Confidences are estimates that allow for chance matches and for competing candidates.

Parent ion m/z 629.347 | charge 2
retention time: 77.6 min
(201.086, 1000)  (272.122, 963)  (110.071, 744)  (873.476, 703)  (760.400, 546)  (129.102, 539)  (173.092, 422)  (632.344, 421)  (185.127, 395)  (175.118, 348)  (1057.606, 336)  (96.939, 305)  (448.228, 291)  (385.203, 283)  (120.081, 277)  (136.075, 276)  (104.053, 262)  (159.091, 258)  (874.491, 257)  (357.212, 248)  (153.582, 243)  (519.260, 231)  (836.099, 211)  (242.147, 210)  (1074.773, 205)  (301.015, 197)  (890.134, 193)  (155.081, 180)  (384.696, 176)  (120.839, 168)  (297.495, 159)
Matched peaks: 175.118 y(1); 448.228 y(3); 519.260 y(4); 632.344 y(5); 760.400 y(6); 873.476 y(7); 1057.606 y(9); 201.086 b(2); 272.122 b(3); 385.203 b(4); 173.092 a(2); 357.212 a(4); 185.127 internal-AL; 242.147 internal-LQ; 159.091 Imm-W
Sequences that fit: {"AEALLQLAWSR": "99%"}
Modified residues: none | Monoisotopic mass: 1256.6877 Da | Protein's organism: Nitrospira moscoviensis | Measured neutral mass: 1256.679 Da | Residues the ladder does not order: A1-E2, W9-S10

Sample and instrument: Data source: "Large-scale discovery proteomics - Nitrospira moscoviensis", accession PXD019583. organism=Nitrospira moscoviensis. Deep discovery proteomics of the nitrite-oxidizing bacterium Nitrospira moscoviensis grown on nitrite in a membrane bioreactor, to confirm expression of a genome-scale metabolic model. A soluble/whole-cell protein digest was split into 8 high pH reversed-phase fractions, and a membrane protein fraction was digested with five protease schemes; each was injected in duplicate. Digestion enzyme: trypsin. Instrument | Q Exactive.